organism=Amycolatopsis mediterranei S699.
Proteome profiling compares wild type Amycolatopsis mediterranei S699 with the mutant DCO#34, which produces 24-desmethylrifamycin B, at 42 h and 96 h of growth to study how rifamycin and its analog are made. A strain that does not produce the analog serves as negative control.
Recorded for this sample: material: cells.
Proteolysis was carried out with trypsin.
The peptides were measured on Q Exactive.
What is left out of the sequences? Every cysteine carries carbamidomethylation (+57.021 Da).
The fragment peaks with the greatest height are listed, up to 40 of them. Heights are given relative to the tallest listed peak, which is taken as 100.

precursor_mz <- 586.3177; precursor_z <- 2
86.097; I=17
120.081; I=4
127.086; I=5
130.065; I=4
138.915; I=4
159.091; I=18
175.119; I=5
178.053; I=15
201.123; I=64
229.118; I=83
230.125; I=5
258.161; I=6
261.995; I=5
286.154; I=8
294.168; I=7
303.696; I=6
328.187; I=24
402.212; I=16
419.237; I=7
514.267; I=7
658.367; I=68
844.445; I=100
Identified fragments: 175.119: y1 +R | 419.237: y3 +PF | 294.168: y5²⁺ +PA | 658.367: y6 +A | 844.445: y7 +W | 229.118: b2 +DL | 328.187: b3 +V | 514.267: b4 +W | 402.212: y3-NH3 | 201.123: a2 | 258.161: int. VW-CO | 286.154: int. VW | 86.097: immonium L/I | 120.081: immonium F | 159.091: immonium W
Ranked matches:
* DLVWAPAPFR (prob. 99%)
PTMs: none
Molecular formula: C57H82N14O13
Calculated mass: 1170.6186 Da
Mass error: +1.9 ppm
Matched intensity: 91%
Backbone bonds with an ion: 6 of 9
Protein: Short-chain dehydrogenase (RAM_01160, A0A9R0NQF9)
Protein positions: 223-232
Organism: Amycolatopsis mediterranei
Order not fixed by the main ion series: D1-L2, P6-A7, P8-F9